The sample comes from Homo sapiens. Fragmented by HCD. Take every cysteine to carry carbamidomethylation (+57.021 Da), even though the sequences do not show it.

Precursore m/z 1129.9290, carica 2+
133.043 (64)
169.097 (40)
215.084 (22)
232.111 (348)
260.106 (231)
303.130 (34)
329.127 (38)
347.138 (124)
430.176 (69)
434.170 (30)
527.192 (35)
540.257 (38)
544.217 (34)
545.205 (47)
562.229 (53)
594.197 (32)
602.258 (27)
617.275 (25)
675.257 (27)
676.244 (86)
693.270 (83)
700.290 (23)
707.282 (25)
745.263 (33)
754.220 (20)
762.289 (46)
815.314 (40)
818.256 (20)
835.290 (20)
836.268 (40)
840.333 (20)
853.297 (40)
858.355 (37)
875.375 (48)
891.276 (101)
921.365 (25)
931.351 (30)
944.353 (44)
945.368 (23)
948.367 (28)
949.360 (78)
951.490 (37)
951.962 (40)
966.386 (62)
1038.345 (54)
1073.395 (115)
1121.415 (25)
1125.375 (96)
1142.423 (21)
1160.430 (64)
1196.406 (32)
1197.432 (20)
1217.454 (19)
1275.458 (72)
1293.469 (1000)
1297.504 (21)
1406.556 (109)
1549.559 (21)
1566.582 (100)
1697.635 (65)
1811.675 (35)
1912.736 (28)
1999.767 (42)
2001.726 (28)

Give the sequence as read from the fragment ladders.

Charge 2+ and m/z 1129.9290 put the neutral mass of the precursor at 2257.843 Da.

y ladder from the C-terminus, baseline water + proton = 19.018:
y 594.197: +575.179 = a gap (residues unknown)
y 754.220: +160.023 = C(+57.02)
y 891.276: +137.056 = H
y 1038.345: +147.069 = F
y 1125.375: +87.030 = S
y 1196.406: +71.031 = A
y 1293.469: +97.063 = P
y 1406.556: +113.087 = L/I
y 1566.582: +160.026 = C(+57.02)
y 1697.635: +131.053 = M
y 1811.675: +114.040 = N
y 1912.736: +101.061 = T
y 1999.767: +87.031 = S
Taking the last y ion from MH+ leaves 259.08 = possibly C(+57.02) + V, or M + Q (order not shown)

Stepping through the b ions from the N-terminus, beginning from a proton (1.007):
b2 260.106: +259.099 = possibly C(+57.02) + V, or M + Q (order not shown)
b3 347.138: +87.032 = S
b5 562.229: +215.091 = possibly N + T, or Q + S (order not shown)
b6 693.270: +131.041 = M
b7 853.297: +160.027 = C(+57.02)
b8 966.386: +113.089 = L/I

What the steps support is [259.099 Da]STNMCLPASFHC[575.179 Da]; they leave the rest open. Mass does not tell L from I, so L stands for either.

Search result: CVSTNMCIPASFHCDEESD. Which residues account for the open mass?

Gap 259.099 -> C(cam)V (259.099)
Gap 575.179 -> DEESD (575.171)
The whole peptide comes to 2257.838 Da, against 2257.843 measured.

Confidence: 99%
Fragment matches: y11 at 1293.469, a2 at 232.111, b2 at 260.106, b3 at 347.138, y12 at 1406.556, y7 at 891.276, y13 at 1566.582, y9 at 1125.375, b6-NH3 at 676.244, b6 at 693.270, b8-NH3 at 949.360, y11-H2O at 1275.458, b4-H2O at 430.176, y14 at 1697.635, a1 at 133.043, b8 at 966.386, y8 at 1038.345, b5 at 562.229, b5-NH3 at 545.205, y17 at 1999.767, b7-NH3 at 836.268, b7 at 853.297, PA internal at 169.097, b3-H2O at 329.127, PASFH internal at 540.257, y15 at 1811.675, b5-H2O at 544.217, STN internal at 303.130, y5 at 594.197, y10 at 1196.406, STNM internal at 434.170, b8-H2O at 948.367, y16 at 1912.736, b6-H2O at 675.257, parent-NH3++ at 1121.415, PASFHC internal at 700.290, y6 at 754.220, b7-H2O at 835.290